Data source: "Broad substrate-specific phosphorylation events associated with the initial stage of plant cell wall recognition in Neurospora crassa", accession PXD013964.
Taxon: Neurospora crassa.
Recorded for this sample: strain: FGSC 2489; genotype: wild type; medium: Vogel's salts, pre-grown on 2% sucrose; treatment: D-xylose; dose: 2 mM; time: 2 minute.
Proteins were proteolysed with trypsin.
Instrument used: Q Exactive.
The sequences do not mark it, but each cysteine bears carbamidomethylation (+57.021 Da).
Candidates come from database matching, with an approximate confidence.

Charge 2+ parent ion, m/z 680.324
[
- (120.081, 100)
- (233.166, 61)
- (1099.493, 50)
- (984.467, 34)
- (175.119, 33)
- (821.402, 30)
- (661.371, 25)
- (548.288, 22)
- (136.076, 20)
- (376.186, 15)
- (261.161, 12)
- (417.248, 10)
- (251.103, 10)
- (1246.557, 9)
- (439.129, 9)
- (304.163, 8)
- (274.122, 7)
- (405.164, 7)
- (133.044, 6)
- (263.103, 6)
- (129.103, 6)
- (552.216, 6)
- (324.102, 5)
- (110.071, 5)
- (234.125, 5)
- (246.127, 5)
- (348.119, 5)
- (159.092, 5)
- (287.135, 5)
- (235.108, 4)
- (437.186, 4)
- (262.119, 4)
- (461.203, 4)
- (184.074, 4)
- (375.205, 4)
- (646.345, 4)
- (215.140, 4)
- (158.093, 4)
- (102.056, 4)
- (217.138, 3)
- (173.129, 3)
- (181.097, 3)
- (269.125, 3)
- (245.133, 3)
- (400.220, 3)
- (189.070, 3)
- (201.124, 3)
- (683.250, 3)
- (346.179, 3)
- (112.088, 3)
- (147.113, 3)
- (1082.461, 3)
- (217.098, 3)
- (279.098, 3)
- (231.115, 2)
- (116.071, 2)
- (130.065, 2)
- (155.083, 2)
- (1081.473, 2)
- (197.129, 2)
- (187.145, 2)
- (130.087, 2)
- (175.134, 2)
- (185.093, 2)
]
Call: LFDYCLMIER
Confidence: confident
Alternatives: none in contention
Molecular formula: C61H94N14O17S2 | Calculated monoisotopic mass: 1358.6363 Da | Bonds covered: 9 of 9 | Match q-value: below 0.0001 | Observed mass: 1358.633 Da | Order not fixed by the main ion series: none
Fragment assignments: 120.08 -> imm. F | 233.17 -> a2 | 1099.49 -> y8 | 984.47 -> y7 | 175.12 -> y1 | 821.40 -> y6 | 661.37 -> y5 | 548.29 -> y4 | 136.08 -> imm. Y | 376.19 -> b3 | 261.16 -> b2 | 417.25 -> y3 | 251.10 -> int(DY-CO) | 1246.56 -> y9 | 439.13 -> int(DYC) | 304.16 -> y2 | 274.12 -> int(CL) | 405.16 -> int(CLM) | 133.04 -> imm. C(cam) | 263.10 -> int(FD) | 552.22 -> int(DYCL) | 324.10 -> int(YC) | 246.13 -> int(CL-CO) | 287.14 -> y2-NH3 | 235.11 -> int(FD-CO) | 437.19 -> int(YCL) | 158.09 -> y1-NH3 | 102.06 -> imm. E | 217.14 -> int(LM-CO) | 245.13 -> int(LM) | 400.22 -> y3-NH3 | 112.09 -> imm. R-NH3 | 1082.46 -> y8-NH3 | 279.10 -> int(DY) | 1081.47 -> y8-H2O